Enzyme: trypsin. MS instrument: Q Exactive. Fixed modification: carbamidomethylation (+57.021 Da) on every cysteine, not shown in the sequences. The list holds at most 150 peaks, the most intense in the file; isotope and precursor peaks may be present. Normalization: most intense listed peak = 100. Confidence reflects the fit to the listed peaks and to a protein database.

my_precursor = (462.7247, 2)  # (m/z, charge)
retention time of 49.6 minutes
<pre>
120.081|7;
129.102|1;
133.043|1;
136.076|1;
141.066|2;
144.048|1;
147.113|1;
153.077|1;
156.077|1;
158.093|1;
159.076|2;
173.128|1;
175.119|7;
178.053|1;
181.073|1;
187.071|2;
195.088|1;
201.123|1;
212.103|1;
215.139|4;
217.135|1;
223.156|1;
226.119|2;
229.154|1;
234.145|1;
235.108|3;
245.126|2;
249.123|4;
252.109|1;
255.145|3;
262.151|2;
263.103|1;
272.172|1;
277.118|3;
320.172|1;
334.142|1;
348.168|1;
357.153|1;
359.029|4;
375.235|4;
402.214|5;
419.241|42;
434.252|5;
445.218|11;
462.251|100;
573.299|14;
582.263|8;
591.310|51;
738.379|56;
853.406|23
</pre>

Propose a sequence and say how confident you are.
1) ADFESLSR (very strong, 99%)

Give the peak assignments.
| m/z | ion |
|---|---|
| 120.081 | imm. F |
| 158.093 | y1-NH3 |
| 159.076 | a2 |
| 173.128 | int SL-CO |
| 175.119 | y1 |
| 187.071 | b2 |
| 201.123 | int SL |
| 235.108 | int DF-CO |
| 245.126 | y2-NH3 |
| 249.123 | int FE-CO |
| 262.151 | y2 |
| 263.103 | int DF |
| 277.118 | int FE |
| 334.142 | b3 |
| 375.235 | y3 |
| 573.299 | y5-H2O |
| 591.310 | y5 |
| 738.379 | y6 |
| 853.406 | y7 |

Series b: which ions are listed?
b2 and b3.